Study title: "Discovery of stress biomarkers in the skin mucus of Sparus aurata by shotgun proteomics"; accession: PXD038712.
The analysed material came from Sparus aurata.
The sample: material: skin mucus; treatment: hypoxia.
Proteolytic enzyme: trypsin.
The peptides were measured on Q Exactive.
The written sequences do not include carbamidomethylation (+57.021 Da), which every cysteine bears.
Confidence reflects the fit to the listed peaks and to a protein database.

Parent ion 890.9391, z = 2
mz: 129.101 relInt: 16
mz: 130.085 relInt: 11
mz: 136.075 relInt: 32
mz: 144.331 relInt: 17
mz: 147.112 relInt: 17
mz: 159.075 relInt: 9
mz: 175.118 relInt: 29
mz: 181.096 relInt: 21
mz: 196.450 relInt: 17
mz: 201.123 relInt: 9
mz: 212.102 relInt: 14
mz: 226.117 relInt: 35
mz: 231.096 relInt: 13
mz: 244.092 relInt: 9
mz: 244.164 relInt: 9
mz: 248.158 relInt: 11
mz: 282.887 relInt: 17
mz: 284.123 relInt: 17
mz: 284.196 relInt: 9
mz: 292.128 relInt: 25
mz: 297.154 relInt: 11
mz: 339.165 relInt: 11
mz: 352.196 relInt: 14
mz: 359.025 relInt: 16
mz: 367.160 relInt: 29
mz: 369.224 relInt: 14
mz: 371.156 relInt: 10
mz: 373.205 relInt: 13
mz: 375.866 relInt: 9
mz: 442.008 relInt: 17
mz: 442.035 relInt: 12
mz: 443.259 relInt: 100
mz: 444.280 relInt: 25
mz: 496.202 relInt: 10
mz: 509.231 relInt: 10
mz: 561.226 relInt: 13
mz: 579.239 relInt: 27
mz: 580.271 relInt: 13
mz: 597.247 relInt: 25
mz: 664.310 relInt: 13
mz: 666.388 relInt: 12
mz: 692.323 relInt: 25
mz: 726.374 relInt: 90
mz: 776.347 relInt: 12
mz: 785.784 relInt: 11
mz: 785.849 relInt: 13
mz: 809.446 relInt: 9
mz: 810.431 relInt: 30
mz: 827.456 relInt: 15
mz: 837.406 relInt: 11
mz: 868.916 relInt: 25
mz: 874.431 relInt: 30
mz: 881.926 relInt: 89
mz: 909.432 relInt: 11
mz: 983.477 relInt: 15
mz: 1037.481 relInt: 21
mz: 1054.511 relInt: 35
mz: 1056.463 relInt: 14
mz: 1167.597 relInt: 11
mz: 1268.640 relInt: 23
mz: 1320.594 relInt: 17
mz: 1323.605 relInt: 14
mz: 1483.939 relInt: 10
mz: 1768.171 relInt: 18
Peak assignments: 129.101 -> y1-H2O | 130.085 -> y1-NH3 | 147.112 -> y1 | 159.075 -> int(SA) | 201.123 -> y2-NH3 | 226.117 -> b2 | 231.096 -> int(ET) | 284.123 -> int(PGE) | 297.154 -> int(PQA) | 367.160 -> b4-NH3 | 443.259 -> y4 | 496.202 -> b5-NH3 | 509.231 -> int(PGEPQ) | 580.271 -> int(PGEPQA) | 597.247 -> b6-NH3 | 726.374 -> y7 | 837.406 -> y8-NH3 | 881.926 -> precursor-H2O²⁺ | 909.432 -> b9-H2O | 983.477 -> y9 | 1037.481 -> b10-H2O | 1054.511 -> y10 | 1167.597 -> y11 | 1268.640 -> y12 | 1320.594 -> b13-H2O
Possible peptides:
  QPSAETLAEQPGEPQAK | near certain, 98%
Calculated mass: 1779.8639 Da
Backbone bonds with an ion: 8 of 16
Taxon: Sparus aurata
Stretches of unproven order: Q1-P2, S3-E5, E9-Q10, P11-E13, P14-A16